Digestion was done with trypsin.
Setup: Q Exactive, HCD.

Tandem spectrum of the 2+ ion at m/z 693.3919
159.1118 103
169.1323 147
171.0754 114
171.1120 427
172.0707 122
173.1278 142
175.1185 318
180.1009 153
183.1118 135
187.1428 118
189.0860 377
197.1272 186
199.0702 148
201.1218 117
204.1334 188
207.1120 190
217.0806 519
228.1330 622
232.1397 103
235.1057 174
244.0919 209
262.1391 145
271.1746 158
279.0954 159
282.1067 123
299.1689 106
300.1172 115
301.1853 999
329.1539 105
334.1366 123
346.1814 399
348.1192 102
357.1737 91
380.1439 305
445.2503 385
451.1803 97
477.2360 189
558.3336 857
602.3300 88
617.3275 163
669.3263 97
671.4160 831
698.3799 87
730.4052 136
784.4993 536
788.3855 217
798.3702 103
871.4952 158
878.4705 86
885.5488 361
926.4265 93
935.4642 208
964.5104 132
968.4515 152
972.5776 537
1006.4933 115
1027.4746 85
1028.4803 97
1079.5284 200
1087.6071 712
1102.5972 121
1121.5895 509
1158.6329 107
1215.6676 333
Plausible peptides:
1) GLGADSTLILVNGR, 99%
Formula: C59H104N18O20
Precursor error: +1.3 ppm
Intensity explained: 51%
Cleavages seen: 12 of 13
Observed mass: 1384.769 Da
Ion assignments: {"175.1185": "y1", "232.1397": "y2", "346.1814": "y3", "445.2503": "y4", "558.3336": "y5", "671.4160": "y6", "784.4993": "y7", "885.5488": "y8", "972.5776": "y9", "1087.6071": "y10", "1158.6329": "y11", "1215.6676": "y12", "171.1120": "b2", "228.1330": "b3", "299.1689": "b4", "329.1539": "y3-NH3", "271.1746": "a4", "171.0754": "internal ST-H2O", "172.0707": "internal NG", "189.0860": "internal ST", "244.0919": "internal GAD", "357.1737": "internal LGAD"}